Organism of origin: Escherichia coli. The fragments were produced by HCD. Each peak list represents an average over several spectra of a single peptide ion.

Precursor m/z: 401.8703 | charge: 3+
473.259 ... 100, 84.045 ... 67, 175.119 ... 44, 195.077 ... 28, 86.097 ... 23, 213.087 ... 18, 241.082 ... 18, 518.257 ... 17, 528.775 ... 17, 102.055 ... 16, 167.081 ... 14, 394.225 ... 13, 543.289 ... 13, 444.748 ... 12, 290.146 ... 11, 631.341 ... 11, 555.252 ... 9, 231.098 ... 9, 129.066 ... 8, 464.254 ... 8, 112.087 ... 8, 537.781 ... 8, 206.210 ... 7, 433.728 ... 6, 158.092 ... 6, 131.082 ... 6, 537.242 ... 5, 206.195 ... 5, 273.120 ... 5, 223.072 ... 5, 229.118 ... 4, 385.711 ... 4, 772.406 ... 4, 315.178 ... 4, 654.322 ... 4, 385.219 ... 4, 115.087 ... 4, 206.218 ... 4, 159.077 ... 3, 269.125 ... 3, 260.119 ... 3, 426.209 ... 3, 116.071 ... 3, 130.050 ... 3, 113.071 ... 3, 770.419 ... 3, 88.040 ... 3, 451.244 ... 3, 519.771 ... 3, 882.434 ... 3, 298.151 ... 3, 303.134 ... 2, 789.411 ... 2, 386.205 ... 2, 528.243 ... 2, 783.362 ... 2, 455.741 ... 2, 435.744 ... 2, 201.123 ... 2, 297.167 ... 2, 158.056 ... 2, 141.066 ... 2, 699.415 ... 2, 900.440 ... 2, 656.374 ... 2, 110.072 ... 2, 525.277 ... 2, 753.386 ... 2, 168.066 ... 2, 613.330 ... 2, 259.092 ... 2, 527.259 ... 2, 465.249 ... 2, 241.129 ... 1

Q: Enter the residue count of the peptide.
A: Residues: 9.

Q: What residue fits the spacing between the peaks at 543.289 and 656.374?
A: That is a gap of 113.085, so it matches leucine or isoleucine (L/I) (residue mass 113.084).

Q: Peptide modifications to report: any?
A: Yes, it has deamidation on N6.

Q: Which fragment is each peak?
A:
473.26  y7++
84.05  immonium E-H2O
175.12  y1+
86.10  immonium L/I
241.08  b2-H2O+
528.78  y8-H2O++
102.06  a1+
543.29  b4+
231.10  a2+
464.25  y7-H2O++
112.09  immonium R-NH3
537.78  y8++
158.09  y1-NH3+
229.12  int(IN[+0.9840])
385.22  int(RIN[+0.9840])
882.43  b7-H2O+
386.21  b6++
201.12  int(IN[+0.9840]-CO)
900.44  b7+
656.37  b5+
525.28  b4-H2O+
753.39  b6-H2O+
259.09  b2+

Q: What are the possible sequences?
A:
  EEKRIN[+0.9840]EER - 0.95

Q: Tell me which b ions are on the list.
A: b2, b4, b5, b6 and b7.

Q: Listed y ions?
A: y1, y7 and y8.

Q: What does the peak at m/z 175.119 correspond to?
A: That's y1+ at m/z 175.119, in other words the last residue (R), charge 1+.

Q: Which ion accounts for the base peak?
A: The ion at m/z 473.259 is y7++, corresponding to the last 7 residues (KRINEER), charge 2+.